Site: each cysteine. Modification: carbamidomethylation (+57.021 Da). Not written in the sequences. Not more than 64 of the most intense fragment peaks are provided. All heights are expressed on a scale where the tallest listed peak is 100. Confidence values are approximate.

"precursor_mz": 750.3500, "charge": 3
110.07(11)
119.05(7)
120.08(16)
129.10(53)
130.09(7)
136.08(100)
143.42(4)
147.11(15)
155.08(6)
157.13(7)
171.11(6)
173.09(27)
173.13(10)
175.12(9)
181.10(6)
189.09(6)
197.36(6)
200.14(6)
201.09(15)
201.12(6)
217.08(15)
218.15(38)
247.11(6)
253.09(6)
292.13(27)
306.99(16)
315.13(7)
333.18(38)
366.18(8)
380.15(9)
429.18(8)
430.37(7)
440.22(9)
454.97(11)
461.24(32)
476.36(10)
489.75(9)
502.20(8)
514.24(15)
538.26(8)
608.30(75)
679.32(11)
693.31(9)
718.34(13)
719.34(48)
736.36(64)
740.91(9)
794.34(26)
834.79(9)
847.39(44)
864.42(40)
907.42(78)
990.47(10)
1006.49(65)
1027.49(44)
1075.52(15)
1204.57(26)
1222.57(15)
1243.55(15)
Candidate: AENNIHDLVSEYQQFQDAK [confident]
Elemental formula: C97H145N27O35
Monoisotopic mass: 2248.0396 Da
Mass error: -5.1 ppm
Intensity explained: 87%
Backbone bonds with an ion: 15 of 18
From protein: Tubulin beta-1 chain (TUBB1, Q9H4B7)
Location: 411-429
Neutral mass: 2248.028 Da
Order not shown by the fragments: A1-E2, I5-H6, S10-E11
Assignments: {"imm H": 110.07, "imm F": 120.08, "y1-H2O": 129.10, "y1-NH3": 130.09, "imm Y": 136.08, "y1": 147.11, "a2": 173.09, "int(SE-CO)": 189.09, "y2-H2O": 200.14, "b2": 201.09, "y2-NH3": 201.12, "int(SE)": 217.08, "y2": 218.15, "int(HD)": 253.09, "int(YQ)": 292.13, "b3": 315.13, "y3": 333.18, "int(IHD)": 366.18, "int(SEY)": 380.15, "b4": 429.18, "y4": 461.24, "y8^2+": 514.24, "b10-H2O^2+": 538.26, "y5": 608.30, "b6": 679.32, "b12^2+": 693.31, "y6-H2O": 718.34, "y6-NH3": 719.34, "y6": 736.36, "b7": 794.34, "y7-NH3": 847.39, "y7": 864.42, "b8": 907.42, "b9": 1006.49, "y8": 1027.49, "b10-H2O": 1075.52, "b11-H2O": 1204.57, "b11": 1222.57, "y10": 1243.55}

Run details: The specimen is from Homo sapiens. Peptides were fragmented with HCD.